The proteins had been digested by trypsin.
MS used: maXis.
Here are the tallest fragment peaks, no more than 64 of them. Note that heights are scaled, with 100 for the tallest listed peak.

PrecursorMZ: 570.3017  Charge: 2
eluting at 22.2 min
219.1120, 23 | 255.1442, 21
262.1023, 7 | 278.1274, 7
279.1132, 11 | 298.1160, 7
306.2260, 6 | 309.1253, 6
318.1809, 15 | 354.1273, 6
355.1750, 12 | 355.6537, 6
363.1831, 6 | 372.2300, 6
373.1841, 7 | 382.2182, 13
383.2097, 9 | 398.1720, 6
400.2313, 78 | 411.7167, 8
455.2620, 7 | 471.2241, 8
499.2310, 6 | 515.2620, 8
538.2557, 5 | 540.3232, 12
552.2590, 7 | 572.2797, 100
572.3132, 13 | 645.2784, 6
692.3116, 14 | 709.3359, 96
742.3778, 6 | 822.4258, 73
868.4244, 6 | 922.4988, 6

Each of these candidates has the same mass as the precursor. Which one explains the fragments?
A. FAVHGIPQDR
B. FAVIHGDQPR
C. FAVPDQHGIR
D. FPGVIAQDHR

It is B, FAVIHGDQPR.

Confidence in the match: firm, 99%
Peak labels:
219.1120	b2
255.1442	y2-NH3
278.1274	y5-NH3 2+
318.1809	b3
355.1750	y6 2+
382.2182	y3-H2O
383.2097	y3-NH3
400.2313	y3
411.7167	y7 2+
515.2620	y4
572.2797	y5
692.3116	y6-NH3
709.3359	y6
822.4258	y7
868.4244	b8